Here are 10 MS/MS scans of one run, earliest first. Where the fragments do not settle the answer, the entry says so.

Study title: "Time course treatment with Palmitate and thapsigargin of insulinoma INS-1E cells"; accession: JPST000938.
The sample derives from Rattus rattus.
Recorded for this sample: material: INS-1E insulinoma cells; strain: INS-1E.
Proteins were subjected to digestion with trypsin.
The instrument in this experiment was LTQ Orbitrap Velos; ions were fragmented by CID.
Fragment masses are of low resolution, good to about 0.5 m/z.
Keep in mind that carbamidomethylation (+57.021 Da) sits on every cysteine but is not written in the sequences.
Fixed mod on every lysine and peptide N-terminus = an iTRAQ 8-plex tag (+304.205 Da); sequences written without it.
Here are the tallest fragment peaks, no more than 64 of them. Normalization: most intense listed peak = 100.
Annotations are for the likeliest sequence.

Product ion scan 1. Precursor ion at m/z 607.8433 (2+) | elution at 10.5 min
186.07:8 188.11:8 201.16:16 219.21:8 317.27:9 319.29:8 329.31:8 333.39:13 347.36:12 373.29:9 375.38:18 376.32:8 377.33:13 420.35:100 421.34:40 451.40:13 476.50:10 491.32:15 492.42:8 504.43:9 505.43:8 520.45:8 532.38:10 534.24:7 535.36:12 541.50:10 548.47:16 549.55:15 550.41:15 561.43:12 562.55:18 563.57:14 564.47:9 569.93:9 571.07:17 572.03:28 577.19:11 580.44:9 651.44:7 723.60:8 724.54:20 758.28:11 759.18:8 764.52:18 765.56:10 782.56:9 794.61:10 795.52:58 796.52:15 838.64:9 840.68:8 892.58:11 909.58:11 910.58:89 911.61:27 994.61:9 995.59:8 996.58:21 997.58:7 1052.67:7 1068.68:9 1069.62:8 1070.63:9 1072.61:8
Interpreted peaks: -
Candidate: unknown

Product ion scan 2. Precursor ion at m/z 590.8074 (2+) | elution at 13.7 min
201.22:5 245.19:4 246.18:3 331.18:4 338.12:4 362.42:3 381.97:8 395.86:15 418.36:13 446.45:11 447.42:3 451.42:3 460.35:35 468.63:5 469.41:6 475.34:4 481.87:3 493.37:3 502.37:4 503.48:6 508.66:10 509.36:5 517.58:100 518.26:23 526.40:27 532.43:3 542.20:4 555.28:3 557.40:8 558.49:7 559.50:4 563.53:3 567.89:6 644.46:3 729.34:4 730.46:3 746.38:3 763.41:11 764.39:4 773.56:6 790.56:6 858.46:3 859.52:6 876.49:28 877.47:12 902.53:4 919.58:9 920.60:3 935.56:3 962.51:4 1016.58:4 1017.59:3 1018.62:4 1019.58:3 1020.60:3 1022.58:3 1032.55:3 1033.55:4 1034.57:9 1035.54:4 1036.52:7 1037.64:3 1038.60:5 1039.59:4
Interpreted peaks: 245.19 [y2-NH3], 395.86 [b4++], 418.36 [b1], 460.35 [b5++], 517.58 [b6++], 557.40 [b2-NH3], 644.46 [b3-NH3], 746.38 [y6-NH3], 763.41 [y6], 764.39 [y6 isotope], 773.56 [b4-NH3], 790.56 [b4], 902.53 [b5-NH3], 919.58 [b5], 920.60 [b5 isotope], 1016.58 [b6-NH3], 1017.59 [b6-NH3 isotope], 1033.55 [b6]
Candidate: LRSEENE (low)

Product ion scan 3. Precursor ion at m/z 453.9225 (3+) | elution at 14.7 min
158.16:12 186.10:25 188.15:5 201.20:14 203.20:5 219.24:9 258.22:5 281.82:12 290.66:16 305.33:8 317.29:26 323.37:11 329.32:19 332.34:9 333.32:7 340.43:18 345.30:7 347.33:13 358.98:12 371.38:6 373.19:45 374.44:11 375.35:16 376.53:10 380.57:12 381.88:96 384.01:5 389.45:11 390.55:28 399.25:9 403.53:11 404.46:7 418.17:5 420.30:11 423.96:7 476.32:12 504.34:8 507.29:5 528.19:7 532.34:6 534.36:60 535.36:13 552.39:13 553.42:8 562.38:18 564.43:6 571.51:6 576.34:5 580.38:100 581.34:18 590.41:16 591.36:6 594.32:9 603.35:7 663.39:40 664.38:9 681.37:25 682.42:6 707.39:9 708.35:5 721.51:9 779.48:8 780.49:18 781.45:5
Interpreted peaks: -
Candidate: unknown

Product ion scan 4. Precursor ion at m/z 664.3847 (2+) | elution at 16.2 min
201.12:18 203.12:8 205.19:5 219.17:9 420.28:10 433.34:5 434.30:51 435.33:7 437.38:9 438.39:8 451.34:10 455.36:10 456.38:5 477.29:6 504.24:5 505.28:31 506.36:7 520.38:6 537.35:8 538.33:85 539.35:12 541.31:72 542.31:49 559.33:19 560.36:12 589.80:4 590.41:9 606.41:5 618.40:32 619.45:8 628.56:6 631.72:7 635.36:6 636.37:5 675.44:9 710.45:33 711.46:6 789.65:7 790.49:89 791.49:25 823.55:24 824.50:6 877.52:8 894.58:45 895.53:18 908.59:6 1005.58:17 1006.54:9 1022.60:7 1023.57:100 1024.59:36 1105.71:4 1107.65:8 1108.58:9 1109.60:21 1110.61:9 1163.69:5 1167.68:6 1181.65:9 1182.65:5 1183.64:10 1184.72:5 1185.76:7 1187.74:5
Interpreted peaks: 433.34 [y1-H2O], 434.30 [b1], 435.33 [b1 isotope], 451.34 [y1], 477.29 [a2], 505.28 [b2], 506.36 [b2 isotope], 520.38 [y2-H2O], 538.33 [y2], 539.35 [y2 isotope], 590.41 [a3], 618.40 [b3], 619.45 [b3 isotope], 635.36 [y3-H2O], 675.44 [b4], 710.45 [y4], 711.46 [y4 isotope], 790.49 [b5], 791.49 [b5 isotope], 823.55 [y5], 824.50 [y5 isotope], 894.58 [y6], 895.53 [y6 isotope]
Candidate: EALGDSK (high)
Intensity explained: 48%; Cleavages seen: 6 of 6

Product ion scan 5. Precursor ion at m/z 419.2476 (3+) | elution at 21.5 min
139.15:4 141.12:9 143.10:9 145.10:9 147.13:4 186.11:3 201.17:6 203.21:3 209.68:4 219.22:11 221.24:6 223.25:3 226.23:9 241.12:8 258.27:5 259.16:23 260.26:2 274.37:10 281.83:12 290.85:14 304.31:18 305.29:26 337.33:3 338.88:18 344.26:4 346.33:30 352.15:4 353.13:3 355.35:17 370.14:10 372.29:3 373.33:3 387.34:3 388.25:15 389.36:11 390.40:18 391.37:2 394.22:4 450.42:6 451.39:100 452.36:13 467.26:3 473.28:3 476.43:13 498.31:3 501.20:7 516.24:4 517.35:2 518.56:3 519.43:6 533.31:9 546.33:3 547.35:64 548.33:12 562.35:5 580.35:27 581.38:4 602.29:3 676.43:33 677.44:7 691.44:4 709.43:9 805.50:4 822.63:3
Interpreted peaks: -
Candidate: unassigned

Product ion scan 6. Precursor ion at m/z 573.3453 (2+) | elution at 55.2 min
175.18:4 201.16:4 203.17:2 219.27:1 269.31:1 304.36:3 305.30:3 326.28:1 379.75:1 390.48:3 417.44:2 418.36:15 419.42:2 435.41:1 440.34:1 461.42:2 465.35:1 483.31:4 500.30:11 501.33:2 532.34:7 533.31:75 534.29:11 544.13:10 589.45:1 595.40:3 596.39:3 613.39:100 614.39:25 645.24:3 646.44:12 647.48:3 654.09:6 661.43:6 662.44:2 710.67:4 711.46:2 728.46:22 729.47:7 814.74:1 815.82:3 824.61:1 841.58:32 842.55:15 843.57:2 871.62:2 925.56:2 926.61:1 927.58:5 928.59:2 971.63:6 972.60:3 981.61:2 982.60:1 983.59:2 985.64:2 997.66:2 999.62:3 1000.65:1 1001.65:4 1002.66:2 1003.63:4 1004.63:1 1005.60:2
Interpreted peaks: 175.18 [y1], 418.36 [b1], 419.42 [b1 isotope], 483.31 [y4-NH3], 500.30 [y4], 501.33 [y4 isotope], 533.31 [b2], 534.29 [b2 isotope], 595.40 [y5-H2O], 613.39 [y5], 614.39 [y5 isotope], 646.44 [b3], 647.48 [b3 isotope], 728.46 [y6], 729.47 [y6 isotope], 971.63 [b6], 972.60 [b6 isotope]
Candidate: LDLPVER (moderate)

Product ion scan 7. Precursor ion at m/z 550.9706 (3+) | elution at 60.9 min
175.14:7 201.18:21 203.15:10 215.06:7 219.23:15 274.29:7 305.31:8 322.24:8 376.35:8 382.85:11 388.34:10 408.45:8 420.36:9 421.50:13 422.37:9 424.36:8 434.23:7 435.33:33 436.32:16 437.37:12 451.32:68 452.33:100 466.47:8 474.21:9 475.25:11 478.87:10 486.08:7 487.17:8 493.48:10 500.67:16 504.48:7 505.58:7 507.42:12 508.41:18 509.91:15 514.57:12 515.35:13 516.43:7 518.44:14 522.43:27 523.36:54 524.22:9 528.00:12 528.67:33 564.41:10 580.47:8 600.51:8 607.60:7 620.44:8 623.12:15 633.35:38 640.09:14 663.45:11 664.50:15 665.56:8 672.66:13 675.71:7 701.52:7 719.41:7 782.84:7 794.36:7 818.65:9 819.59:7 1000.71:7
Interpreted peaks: -
Candidate: not identified

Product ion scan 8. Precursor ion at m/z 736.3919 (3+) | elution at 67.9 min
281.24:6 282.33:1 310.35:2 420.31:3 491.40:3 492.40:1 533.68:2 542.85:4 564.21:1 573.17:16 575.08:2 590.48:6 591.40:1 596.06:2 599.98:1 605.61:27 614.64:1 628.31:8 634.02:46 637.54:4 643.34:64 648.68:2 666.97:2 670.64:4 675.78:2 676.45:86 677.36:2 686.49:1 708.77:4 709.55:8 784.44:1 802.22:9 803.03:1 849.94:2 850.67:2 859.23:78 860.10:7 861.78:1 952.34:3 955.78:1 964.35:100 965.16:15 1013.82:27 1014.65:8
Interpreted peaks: -
Candidate: not identified

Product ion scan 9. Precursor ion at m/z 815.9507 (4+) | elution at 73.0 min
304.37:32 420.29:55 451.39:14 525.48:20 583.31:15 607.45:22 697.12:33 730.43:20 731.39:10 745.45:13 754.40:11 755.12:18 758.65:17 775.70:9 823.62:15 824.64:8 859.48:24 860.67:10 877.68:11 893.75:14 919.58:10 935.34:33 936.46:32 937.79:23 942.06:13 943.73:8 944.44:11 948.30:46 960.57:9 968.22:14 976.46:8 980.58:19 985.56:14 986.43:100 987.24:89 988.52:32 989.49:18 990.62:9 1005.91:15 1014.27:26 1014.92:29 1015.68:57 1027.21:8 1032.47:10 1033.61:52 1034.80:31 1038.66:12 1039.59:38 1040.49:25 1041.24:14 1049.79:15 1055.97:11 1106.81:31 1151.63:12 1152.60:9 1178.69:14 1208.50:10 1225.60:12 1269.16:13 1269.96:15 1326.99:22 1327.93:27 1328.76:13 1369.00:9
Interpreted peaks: -
Candidate: no reliable match

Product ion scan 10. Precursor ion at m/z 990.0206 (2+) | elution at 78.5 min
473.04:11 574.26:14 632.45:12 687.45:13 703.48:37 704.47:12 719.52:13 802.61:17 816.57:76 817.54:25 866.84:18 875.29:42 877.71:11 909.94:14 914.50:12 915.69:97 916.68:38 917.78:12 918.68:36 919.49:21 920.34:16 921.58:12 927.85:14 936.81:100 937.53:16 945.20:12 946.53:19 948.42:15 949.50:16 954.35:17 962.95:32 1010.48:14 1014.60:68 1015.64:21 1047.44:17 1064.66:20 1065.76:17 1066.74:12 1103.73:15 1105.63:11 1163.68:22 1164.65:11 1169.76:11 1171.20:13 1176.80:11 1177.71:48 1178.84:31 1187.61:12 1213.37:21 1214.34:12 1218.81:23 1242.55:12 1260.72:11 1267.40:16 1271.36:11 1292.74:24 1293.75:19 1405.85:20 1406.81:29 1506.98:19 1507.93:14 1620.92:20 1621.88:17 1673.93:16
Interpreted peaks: -
Candidate: no reliable match